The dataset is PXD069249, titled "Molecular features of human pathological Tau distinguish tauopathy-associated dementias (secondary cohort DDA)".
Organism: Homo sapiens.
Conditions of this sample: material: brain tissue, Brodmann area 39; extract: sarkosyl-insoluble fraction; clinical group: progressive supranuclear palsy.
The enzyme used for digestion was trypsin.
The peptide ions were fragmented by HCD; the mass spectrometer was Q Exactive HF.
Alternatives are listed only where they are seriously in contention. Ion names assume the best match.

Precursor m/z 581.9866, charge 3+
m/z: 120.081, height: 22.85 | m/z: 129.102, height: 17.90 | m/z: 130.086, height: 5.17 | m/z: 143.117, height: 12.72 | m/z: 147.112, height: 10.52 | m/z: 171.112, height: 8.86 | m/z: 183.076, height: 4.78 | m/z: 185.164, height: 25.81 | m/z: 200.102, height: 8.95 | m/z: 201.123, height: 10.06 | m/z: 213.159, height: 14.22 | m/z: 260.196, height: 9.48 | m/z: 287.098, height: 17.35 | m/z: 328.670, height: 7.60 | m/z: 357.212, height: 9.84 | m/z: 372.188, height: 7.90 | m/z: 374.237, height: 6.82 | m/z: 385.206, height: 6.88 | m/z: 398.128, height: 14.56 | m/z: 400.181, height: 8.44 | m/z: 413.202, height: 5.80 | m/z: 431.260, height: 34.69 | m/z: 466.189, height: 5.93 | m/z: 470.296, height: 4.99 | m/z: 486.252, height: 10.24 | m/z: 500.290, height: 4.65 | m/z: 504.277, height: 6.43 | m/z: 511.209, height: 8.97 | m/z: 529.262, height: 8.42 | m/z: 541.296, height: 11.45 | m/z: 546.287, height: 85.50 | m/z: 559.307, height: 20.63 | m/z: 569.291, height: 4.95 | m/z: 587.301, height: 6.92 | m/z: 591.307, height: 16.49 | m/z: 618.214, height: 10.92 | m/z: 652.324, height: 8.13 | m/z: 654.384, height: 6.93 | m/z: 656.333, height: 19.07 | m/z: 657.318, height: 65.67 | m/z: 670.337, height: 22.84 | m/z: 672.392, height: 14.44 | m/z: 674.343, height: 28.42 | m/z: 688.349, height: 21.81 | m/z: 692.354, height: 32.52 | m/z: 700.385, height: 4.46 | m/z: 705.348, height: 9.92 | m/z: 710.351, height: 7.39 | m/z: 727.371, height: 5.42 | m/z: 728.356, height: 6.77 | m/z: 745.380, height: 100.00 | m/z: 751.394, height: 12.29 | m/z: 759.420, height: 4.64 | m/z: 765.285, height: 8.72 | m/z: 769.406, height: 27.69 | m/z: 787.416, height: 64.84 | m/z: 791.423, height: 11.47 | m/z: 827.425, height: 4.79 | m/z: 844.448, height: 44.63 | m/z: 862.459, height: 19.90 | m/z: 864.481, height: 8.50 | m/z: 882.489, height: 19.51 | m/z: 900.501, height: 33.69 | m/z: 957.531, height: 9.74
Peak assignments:
- 147.112: y(1)
- 260.196: y(2)
- 374.237: y(3)
- 431.260: y(4)
- 546.287: y(5)
- 674.343: y(6)
- 745.380: y(7)
- 844.448: y(8)
- 957.531: y(9)
- 357.212: b(3)
- 486.252: b(4)
- 587.301: b(5)
- 688.349: b(6)
- 787.416: b(7)
- 900.501: b(8)
- 500.290: b(9)^2
- 129.102: y(1)-H2O
- 130.086: y(1)-NH3
- 529.262: y(5)-NH3
- 657.318: y(6)-NH3
- 728.356: y(7)-NH3
- 827.425: y(8)-NH3
- 569.291: b(5)-H2O
- 670.337: b(6)-H2O
- 769.406: b(7)-H2O
- 385.206: b(7)-H2O^2
- 882.489: b(8)-H2O
- 201.123: a(2)
- 559.307: a(5)
- 759.420: a(7)
- 143.117: int(VA-CO)
- 171.112: int(VA)
- 185.164: int(VL-CO)
- 200.102: int(AQ)
- 213.159: int(VL)
- 287.098: int(N(deam)GN)
- 400.181: int(N(deam)GNI)
Rank 1: DLKETTVLVAQN(deam)GNIK (high, 98%)
Elemental formula: C75H130N20O27
Monoisotopic mass: 1742.9414 Da
Precursor error: -2.0 ppm
Cleavages seen: 13 of 15
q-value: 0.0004
Observed mass: 1742.938 Da